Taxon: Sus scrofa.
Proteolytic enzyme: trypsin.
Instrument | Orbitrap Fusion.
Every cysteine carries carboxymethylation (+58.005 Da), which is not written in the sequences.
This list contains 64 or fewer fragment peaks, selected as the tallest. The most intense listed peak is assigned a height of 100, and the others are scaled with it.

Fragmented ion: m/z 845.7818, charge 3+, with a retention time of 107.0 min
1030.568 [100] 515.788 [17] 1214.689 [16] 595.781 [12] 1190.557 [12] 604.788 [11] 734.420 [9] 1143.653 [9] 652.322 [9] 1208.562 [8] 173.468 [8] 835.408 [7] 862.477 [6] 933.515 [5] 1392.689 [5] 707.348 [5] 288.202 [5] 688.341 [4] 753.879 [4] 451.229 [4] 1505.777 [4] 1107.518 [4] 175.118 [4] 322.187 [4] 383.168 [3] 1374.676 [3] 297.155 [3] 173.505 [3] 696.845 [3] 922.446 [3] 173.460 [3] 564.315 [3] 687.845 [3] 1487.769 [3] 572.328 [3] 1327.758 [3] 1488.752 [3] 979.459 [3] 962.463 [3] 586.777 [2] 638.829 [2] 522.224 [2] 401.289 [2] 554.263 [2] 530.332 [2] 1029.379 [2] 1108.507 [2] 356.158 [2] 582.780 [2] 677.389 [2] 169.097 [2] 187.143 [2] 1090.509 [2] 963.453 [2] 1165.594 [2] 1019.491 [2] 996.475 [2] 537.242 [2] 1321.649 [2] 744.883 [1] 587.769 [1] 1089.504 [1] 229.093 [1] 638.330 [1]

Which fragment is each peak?
169.097: int(PA), 175.118: y1, 229.093: b4, 297.155: int(PAQ), 322.187: y2, 383.168: b6, 451.229: y3, 515.788: y9^2+, 537.242: b8, 564.315: y4, 572.328: y10^2+, 707.348: b10, 734.420: y6, 835.408: b11, 862.477: y7, 922.446: b12, 933.515: y8, 979.459: b13, 1030.568: y9, 1089.504: b14-H2O, 1090.509: b14-H2O iso1, 1107.518: b14, 1143.653: y10, 1190.557: b15-H2O, 1208.562: b15, 1214.689: y11, 1321.649: b16, 1374.676: b17-H2O, 1392.689: b17, 1487.769: b18-H2O, 1488.752: b18-NH3, 1505.777: b18

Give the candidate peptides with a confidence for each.
GGGGPGPGGLQSGQTIALPAQGLIEFR
Match confidence: 0.99

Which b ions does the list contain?
b4, b6, b8, b10, b11, b12, b13, b14, b15, b16, b17 and b18.

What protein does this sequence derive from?
Purine rich element binding protein B (A0A8D1J0V2), residues 159 to 185; it is shared, with other genes numbering 3.

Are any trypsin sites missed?
No missed sites.

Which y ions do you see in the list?
y1, y2, y3, y4, y6, y7, y8, y9, y10 and y11.